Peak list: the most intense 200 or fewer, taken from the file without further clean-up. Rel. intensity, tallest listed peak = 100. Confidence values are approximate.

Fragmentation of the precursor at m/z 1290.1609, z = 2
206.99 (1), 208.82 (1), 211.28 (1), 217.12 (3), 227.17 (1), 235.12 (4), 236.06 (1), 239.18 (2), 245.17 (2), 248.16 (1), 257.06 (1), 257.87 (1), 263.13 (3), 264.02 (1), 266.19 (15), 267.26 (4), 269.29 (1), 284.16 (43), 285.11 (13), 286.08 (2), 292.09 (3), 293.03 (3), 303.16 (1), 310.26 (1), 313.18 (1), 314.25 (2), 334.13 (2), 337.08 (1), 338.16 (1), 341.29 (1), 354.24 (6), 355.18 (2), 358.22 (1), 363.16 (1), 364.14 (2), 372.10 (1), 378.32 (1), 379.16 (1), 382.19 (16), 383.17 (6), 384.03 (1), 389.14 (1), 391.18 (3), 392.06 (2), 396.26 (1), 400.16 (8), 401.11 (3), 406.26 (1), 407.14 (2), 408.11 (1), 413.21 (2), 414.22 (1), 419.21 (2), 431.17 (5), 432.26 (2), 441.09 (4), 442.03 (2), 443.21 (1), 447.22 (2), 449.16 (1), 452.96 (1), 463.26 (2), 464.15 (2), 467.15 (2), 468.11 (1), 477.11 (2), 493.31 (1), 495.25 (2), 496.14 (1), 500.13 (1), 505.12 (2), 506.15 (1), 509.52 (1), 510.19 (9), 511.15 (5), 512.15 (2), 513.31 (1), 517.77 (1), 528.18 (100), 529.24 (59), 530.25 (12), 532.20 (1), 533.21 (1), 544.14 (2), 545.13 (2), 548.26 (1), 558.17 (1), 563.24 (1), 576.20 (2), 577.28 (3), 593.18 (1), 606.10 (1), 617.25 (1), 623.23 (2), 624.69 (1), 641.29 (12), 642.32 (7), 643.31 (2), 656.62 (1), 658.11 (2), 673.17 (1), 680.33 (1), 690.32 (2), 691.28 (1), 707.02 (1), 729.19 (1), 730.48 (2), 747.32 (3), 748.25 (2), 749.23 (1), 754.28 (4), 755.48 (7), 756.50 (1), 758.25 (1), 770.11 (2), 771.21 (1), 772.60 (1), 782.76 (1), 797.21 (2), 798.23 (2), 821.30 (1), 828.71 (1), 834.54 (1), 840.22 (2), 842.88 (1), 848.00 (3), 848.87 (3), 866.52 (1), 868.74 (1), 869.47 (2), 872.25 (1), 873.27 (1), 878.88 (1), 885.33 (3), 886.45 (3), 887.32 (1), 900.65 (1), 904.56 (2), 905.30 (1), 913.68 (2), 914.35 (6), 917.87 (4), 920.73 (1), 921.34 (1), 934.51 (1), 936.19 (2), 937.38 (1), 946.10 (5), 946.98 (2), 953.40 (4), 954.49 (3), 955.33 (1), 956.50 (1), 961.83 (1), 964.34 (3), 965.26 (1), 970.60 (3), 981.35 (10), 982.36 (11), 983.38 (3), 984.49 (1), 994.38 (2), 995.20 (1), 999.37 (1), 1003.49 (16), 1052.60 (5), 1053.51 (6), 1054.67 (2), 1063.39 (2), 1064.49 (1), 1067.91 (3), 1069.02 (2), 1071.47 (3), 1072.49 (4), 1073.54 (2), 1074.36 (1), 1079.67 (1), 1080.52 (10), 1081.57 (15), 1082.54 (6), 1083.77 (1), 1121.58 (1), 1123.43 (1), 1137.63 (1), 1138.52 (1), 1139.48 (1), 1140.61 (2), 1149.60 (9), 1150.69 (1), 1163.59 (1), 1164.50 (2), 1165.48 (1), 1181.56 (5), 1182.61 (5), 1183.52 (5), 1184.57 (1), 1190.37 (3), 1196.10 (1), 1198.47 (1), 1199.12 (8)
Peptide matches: {"AIVYENGPHVTTPEWMLLPFHK": "98%"}
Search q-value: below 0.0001; Protein: Aerobic glycerol-3-phosphate dehydrogenase (glpD, P18158); Residues: 91-112; Species: Bacillus subtilis
Marked peaks: 266.19 -> b3-H2O or y2-H2O, 284.16 -> y2 or b3, 431.17 -> y3, 447.22 -> b4, 510.19 -> y4-H2O, 528.18 -> y4, 576.20 -> b5, 641.29 -> y5, 747.32 -> b7, 953.40 -> a9, 964.34 -> b9-NH3, 965.26 -> b9-NH3 M+1, 981.35 -> b9, 1053.51 -> y8-H2O, 1054.67 -> y8-H2O M+1, 1071.47 -> y8, 1080.52 -> b10, 1181.56 -> b11, 1183.52 -> y9-NH3, 1184.57 -> y9-NH3 M+1

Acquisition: The biological material was derived from Bacillus subtilis subsp. subtilis NCIB 3610 = ATCC 6051 = DSM 10. Protease: trypsin. Fragmentation was carried out by HCD. Fragment m/z values are accurate only to about 0.5.